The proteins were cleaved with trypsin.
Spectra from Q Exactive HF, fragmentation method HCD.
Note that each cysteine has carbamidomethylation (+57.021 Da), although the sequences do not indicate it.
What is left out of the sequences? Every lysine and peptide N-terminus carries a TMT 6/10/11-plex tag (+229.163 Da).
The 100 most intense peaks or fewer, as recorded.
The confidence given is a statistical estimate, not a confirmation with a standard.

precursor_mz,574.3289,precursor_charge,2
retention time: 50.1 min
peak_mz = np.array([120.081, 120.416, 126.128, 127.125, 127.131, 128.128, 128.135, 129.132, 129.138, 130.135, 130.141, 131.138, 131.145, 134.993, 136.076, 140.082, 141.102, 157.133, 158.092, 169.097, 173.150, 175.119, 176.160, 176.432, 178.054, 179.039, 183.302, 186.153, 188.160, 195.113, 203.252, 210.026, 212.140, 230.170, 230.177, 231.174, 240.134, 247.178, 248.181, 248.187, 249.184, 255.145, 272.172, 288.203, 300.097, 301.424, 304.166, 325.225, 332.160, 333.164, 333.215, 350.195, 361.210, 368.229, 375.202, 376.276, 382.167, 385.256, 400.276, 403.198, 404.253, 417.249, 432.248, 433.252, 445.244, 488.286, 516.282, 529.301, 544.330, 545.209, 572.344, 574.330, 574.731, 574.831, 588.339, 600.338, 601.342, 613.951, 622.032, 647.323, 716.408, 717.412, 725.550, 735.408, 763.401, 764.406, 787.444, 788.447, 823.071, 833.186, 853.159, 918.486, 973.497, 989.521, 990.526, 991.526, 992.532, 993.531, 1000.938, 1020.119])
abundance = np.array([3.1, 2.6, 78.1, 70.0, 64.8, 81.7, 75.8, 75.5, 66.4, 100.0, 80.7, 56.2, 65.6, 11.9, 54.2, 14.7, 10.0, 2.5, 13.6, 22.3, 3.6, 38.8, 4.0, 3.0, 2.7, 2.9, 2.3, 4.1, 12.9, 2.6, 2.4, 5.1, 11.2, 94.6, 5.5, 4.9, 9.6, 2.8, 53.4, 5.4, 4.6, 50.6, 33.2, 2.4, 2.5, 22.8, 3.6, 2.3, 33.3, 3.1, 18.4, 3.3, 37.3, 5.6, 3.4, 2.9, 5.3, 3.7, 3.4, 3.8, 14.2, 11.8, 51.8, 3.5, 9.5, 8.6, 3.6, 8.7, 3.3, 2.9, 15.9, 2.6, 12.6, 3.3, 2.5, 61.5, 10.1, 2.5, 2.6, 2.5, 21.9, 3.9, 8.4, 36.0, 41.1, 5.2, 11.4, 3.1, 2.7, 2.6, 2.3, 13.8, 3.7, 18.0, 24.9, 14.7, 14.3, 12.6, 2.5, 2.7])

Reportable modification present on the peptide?
No, nothing to report.

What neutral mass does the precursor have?
Take the m/z, subtract 1.00728, multiply what remains by 2, and you get 1146.643 Da.

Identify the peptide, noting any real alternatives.
1) MAPAYLPR [99%]

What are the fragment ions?
y1 = 175.119, y2 = 272.172, y3 = 385.256, y6 = 716.408, y7 = 787.444, b1 = 361.210, b2 = 432.248, b3 = 529.301, b4 = 600.338, b5 = 763.401, y1-NH3 = 158.092, y2-NH3 = 255.145, y3-NH3 = 368.229, y6-NH3²⁺ = 350.195, a1 = 333.215, a2 = 404.253, a4 = 572.344, a5 = 735.408, p²⁺ = 574.330, internal AP-CO = 141.102, internal AP = 169.097, internal APA = 240.134, internal PAY = 332.160, internal APAY = 403.198, internal PAYL = 445.244, imm(Y) = 136.076, tag ion = 230.170, reporter = 126.128, reporter = 127.125, reporter = 127.131, reporter = 128.128, reporter = 128.135, reporter = 129.132, reporter = 129.138, reporter = 130.135, reporter = 130.141, reporter = 131.138, reporter = 131.145, tag ion+i = 231.174, internal PAY+i = 333.164, b2+i = 433.252, p²⁺+i = 574.831, b4+i = 601.342, y6+i = 717.412, b5+i = 764.406, y7+i = 788.447

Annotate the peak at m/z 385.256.
m/z 385.256 = y3; the last 3 residues (LPR), charge 1+.